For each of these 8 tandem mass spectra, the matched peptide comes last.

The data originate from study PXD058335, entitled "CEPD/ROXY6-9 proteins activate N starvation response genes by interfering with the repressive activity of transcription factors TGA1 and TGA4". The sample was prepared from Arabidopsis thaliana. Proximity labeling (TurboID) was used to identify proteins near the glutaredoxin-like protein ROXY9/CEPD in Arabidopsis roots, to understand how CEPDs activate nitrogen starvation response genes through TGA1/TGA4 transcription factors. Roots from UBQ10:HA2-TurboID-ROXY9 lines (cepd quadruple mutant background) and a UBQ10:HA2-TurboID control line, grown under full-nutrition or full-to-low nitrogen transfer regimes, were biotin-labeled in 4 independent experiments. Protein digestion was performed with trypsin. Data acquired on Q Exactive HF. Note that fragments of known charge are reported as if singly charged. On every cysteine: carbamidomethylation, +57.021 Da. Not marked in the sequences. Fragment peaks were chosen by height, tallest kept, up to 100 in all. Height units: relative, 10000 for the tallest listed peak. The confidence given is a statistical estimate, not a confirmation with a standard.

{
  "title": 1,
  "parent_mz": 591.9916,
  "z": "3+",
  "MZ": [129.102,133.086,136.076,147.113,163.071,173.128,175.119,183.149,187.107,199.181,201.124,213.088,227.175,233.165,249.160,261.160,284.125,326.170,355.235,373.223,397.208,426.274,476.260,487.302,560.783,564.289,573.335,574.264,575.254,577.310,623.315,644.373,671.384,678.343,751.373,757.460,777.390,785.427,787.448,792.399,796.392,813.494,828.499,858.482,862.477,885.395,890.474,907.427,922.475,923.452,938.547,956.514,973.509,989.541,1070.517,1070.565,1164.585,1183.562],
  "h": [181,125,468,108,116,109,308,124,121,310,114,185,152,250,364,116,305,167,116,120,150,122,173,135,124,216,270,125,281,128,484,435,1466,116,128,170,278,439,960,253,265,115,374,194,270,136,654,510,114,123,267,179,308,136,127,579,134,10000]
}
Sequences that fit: {"VDGTHLPGIVNPSQLAR": "90%"}
Matched peaks: y6+ = 671.38, b9+ = 890.47, b6+ = 623.32, y7+ = 785.43, y1+ = 175.12, b8+ = 777.39, a9+ = 862.48, b10+ = 989.54, y4+ = 487.30, a2+ = 187.11

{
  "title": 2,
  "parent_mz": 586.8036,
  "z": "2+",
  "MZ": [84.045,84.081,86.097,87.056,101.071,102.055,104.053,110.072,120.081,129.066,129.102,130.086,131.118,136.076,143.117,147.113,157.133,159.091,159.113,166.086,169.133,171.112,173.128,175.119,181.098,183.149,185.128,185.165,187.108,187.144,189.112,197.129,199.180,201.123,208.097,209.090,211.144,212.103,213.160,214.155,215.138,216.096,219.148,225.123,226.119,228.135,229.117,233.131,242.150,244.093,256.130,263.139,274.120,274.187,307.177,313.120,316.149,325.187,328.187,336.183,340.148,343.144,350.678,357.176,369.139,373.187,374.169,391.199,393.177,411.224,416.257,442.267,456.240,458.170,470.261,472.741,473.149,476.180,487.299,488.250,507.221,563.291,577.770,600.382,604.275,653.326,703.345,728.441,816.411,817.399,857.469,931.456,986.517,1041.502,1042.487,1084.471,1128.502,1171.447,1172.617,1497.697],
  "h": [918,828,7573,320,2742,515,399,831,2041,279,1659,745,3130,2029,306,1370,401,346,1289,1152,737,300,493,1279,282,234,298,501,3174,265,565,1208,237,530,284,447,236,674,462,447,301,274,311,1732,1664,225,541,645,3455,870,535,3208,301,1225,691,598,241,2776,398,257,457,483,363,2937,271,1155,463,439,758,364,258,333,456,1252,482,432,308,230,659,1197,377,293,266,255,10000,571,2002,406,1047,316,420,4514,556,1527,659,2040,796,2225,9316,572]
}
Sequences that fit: {"LQDLVPNMDK": "99%"}
Matched peaks: y5+ = 604.28, L/I immonium = 86.10, y8+ = 931.46, b2+ = 242.15, b3+ = 357.18, Q immonium = 101.07, y6+ = 703.35, b2-NH3+ = 225.12, y1-H2O+ = 129.10, y9-H2O+ = 1041.50, y1+ = 147.11, PNMD internal = 458.17, Q-NH3 immonium = 84.05, K-NH3 immonium = 84.08, y3+ = 393.18, y1-NH3+ = 130.09, y9-NH3+ = 1042.49, PNM internal = 343.14, b4+ = 470.26, b3-NH3+ = 340.15, a2+ = 214.16, M immonium = 104.05, DLV internal = 328.19, y4+ = 507.22, a4+ = 442.27, N immonium = 87.06

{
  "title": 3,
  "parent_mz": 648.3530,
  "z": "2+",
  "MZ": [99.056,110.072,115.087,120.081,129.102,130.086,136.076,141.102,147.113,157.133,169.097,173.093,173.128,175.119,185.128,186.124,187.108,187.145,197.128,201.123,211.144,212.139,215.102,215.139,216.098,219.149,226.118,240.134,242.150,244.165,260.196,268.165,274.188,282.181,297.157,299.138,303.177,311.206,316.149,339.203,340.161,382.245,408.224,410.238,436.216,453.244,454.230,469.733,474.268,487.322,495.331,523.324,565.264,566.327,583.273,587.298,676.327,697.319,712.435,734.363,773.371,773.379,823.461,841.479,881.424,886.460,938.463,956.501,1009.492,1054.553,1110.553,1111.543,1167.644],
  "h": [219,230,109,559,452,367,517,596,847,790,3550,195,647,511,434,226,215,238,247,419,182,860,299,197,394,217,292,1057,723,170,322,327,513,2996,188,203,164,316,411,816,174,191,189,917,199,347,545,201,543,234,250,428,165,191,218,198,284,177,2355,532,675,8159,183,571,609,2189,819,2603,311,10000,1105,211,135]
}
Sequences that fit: {"GAIPALPSDAEVR": "99%"}
Matched peaks: y10+ = 1054.55, y7+ = 773.38, PA internal = 169.10, AIP internal = 282.18, y8+ = 886.46, b5+ = 410.24, b4+ = 339.20, AI-CO internal = 157.13, b3+ = 242.15, PA-CO internal = 141.10, y4+ = 474.27, y2+ = 274.19, y1+ = 175.12, AI internal = 185.13, b6+ = 523.32, a4+ = 311.21, y6+ = 676.33, a6+ = 495.33, a5+ = 382.25, IP internal = 211.14, y11+ = 1167.64

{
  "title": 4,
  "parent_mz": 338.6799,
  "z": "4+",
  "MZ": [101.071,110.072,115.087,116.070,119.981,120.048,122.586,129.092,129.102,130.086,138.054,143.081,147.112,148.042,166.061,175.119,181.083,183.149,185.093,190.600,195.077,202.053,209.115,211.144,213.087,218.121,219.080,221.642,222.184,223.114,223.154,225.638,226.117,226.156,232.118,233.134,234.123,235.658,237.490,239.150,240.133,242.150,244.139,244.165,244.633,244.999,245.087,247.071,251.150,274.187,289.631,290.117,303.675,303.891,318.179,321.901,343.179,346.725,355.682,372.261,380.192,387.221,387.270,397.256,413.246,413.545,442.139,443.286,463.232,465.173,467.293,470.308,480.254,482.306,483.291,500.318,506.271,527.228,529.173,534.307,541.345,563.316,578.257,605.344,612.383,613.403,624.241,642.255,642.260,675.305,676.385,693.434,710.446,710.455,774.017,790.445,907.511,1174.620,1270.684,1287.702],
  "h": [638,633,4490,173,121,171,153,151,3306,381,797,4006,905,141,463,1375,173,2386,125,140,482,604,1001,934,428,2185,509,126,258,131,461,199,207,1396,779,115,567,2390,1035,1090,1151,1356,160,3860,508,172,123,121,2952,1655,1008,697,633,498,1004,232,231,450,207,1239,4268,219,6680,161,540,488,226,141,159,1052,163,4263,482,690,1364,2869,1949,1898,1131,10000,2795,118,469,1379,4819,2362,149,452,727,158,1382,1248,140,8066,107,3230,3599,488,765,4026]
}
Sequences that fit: {"LHEM[Oxidation]DPLQKPK": "99%"}
Matched peaks: y6+ = 710.46, b3+ = 380.19, y2+ = 244.17, y1-H2O+ = 129.10, b2+ = 251.15, y4+ = 500.32, y5+ = 613.40, b4+ = 527.23, y2-H2O+ = 226.16, y4-NH3+ = 483.29, y4-NH3++ = 242.15, y6-NH3+ = 693.43, y3+ = 372.26, HEM[Oxidation]D internal = 529.17, y6+++ = 237.49, y1+ = 147.11, y4-H2O+ = 482.31, Q immonium = 101.07, H immonium = 110.07, y7++ = 413.25, y10-CH4SO+ = 1174.62, y10+++ = 413.55, b5-CH4SO+ = 578.26, a2+ = 223.15, b5+ = 642.26, y1-NH3+ = 130.09, b4-CH4SO+ = 463.23, b6-CH4SO+ = 675.31, y2++ = 122.59, b5-H2O+ = 624.24, b3++ = 190.60

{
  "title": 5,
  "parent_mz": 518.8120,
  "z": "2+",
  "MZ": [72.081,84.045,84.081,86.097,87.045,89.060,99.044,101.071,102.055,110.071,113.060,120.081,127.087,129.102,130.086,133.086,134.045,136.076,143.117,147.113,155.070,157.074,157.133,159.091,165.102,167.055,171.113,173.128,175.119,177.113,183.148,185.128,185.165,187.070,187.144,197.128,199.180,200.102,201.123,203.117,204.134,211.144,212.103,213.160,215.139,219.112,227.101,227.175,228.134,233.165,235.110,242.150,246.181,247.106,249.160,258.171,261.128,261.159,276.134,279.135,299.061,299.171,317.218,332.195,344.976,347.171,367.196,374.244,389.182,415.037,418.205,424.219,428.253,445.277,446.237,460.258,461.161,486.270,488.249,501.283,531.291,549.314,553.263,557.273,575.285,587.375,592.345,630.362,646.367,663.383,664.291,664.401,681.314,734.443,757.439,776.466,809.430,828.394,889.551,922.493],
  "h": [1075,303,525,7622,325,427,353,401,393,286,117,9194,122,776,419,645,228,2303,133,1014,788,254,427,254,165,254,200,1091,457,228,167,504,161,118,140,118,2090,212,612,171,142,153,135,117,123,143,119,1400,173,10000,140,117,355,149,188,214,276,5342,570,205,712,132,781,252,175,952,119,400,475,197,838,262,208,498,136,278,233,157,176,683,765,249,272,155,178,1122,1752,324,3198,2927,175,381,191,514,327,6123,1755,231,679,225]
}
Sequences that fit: {"FLLAFQAVK": "99%"}
Matched peaks: a2+ = 233.17, F immonium = 120.08, L/I immonium = 86.10, y7+ = 776.47, b2+ = 261.16, y6+ = 663.38, LL-CO internal = 199.18, b5+ = 592.35, LL internal = 227.18, V immonium = 72.08, y1+ = 147.11, AFQ internal = 347.17, AFQA internal = 418.21, y3+ = 317.22, y1-H2O+ = 129.10, y8+ = 889.55, FQ internal = 276.13, K-NH3 immonium = 84.08, LA internal = 185.13, b4+ = 445.28, LA-CO internal = 157.13, y1-NH3+ = 130.09, Q immonium = 101.07, b3+ = 374.24, y2+ = 246.18, Q-NH3 immonium = 84.05, LAFQ internal = 460.26, y6++ = 332.20, QA internal = 200.10, y4-NH3+ = 428.25, AV internal = 171.11, AF internal = 219.11, FQAV internal = 446.24, AV-CO internal = 143.12, QAV internal = 299.17

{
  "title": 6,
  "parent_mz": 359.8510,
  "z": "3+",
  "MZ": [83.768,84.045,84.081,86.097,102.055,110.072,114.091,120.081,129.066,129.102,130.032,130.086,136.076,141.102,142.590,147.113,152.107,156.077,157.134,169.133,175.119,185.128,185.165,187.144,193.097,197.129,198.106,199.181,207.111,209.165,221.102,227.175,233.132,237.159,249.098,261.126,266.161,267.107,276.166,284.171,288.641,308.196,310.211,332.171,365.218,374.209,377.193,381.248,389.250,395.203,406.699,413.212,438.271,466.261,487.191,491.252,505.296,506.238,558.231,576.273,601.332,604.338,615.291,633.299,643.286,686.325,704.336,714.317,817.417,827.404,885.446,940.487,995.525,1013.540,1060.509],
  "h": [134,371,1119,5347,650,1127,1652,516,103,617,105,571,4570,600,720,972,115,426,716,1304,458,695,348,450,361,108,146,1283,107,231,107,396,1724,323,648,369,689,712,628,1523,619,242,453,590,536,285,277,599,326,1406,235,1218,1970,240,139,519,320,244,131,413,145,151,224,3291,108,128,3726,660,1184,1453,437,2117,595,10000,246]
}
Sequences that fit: {"M[Oxidation]ILAGYEHK": "99%"}
Matched peaks: L/I immonium = 86.10, Y immonium = 136.08, y6+ = 704.34, y5+ = 633.30, b5-CH4SO+ = 438.27, a2+ = 233.13, y2+ = 284.17, y3-H2O+ = 395.20, IL-CO internal = 199.18, y3+ = 413.21, y7+ = 817.42, H immonium = 110.07, K-NH3 immonium = 84.08, y1+ = 147.11, y2++ = 142.59, LA-CO internal = 157.13, EH internal = 267.11, LA internal = 185.13, y2-H2O+ = 266.16, E immonium = 102.06, EH-H2O internal = 249.10, y4++ = 288.64, y1-H2O+ = 129.10, b4-CH4SO+ = 381.25, y1-NH3+ = 130.09, b3-CH4SO+ = 310.21, y4+ = 576.27, IL internal = 227.18, E-H2O immonium = 84.05, b2+ = 261.13, b3+ = 374.21, y5-H2O+ = 615.29, y3-H2O++ = 198.11, b6-CH4SO+ = 601.33, GYEH internal = 487.19, y6-H2O+ = 686.33, b2-CH4SO+ = 197.13, y3++ = 207.11, AG internal = 129.07

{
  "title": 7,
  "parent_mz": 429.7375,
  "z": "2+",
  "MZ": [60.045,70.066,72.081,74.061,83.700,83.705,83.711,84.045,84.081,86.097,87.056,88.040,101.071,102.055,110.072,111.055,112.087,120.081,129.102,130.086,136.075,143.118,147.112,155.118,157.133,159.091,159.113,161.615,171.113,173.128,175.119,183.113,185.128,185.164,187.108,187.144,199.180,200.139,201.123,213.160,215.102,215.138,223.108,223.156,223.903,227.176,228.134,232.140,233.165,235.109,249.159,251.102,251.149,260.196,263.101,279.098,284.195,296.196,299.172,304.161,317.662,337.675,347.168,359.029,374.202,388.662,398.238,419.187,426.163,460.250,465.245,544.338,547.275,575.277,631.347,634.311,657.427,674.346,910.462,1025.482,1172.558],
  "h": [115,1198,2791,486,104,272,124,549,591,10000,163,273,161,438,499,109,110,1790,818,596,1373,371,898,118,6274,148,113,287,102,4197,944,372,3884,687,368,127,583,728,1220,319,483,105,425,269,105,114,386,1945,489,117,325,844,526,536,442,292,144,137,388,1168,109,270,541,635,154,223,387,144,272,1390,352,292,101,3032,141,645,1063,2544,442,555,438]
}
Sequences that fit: {"ALVDLDGR": "99%"}
Matched peaks: L/I immonium = 86.10, a2+ = 157.13, b2+ = 185.13, y5+ = 575.28, V immonium = 72.08, y6+ = 674.35, y2+ = 232.14, y4+ = 460.25, y1+ = 175.12, LV-CO internal = 185.16, y3+ = 347.17, VD internal = 215.10, VD-CO internal = 187.11, LV internal = 213.16, D immonium = 88.04, y6++ = 337.68, b3+ = 284.20, R-NH3 immonium = 112.09

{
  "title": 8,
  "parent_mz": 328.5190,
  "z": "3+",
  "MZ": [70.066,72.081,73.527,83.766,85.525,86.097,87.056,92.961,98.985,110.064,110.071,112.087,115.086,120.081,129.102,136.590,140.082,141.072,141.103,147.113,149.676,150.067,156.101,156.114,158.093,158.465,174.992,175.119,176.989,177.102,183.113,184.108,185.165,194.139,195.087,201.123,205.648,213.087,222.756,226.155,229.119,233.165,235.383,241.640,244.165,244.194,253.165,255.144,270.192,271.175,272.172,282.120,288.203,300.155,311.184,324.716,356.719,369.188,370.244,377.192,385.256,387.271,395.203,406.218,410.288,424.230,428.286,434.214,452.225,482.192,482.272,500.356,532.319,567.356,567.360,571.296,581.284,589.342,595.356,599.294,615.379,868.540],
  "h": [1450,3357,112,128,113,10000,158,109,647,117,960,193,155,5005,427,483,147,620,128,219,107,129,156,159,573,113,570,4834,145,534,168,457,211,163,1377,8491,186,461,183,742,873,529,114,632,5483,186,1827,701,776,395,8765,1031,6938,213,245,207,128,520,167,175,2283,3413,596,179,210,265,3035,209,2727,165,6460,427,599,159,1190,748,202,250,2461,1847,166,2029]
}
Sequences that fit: {"HGSLGFLPR": "99%"}
Matched peaks: L/I immonium = 86.10, y2+ = 272.17, SL internal = 201.12, F immonium = 120.08, y1+ = 175.12, b5+ = 452.23, y3+ = 385.26, b6+ = 599.29, P immonium = 70.07, b2+ = 195.09, b3+ = 282.12, H immonium = 110.07, a6+ = 571.30, y2-NH3+ = 255.14, y4+ = 532.32, b4+ = 395.20, y1-NH3+ = 158.09, y2++ = 136.59, a5+ = 424.23, y5+ = 589.34, b5-H2O+ = 434.21, b6-H2O+ = 581.28, R-NH3 immonium = 112.09, b4-H2O+ = 377.19, SL-H2O internal = 183.11